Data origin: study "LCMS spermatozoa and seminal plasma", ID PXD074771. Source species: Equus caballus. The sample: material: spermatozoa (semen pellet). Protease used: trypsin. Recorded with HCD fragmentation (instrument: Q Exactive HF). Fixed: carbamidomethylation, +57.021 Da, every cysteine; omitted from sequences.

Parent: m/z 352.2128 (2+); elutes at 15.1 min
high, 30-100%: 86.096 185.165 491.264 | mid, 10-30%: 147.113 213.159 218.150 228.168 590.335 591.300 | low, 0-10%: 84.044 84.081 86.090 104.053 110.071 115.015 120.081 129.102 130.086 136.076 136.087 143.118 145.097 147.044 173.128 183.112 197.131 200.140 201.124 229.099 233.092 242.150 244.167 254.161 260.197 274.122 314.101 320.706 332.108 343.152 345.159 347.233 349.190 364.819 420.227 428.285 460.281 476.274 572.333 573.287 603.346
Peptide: IVAAMAK (confidence 99%)
Modified residues: none; Molecular formula: C31H58N8O8S; Precursor mass error: +1.7 ppm; Matched intensity: 70%; Backbone bonds with an ion: 6 of 6; Species: Equus caballus; Observed mass: 702.411 Da
Annotated peaks: imm. L/I (86.096) | y5 (491.264) | a2 (185.165) | y6 (590.335) | y1 (147.113) | y2 (218.150) | b2 (213.159) | int. AAM (274.122) | y1-H2O (129.102) | y3 (349.190) | imm. M (104.053) | imm. K-NH3 (84.081) | y1-NH3 (130.086) | y4 (420.227) | int. AAMA (345.159) | y2-H2O (200.140) | int. VAA (242.150) | y2-NH3 (201.124)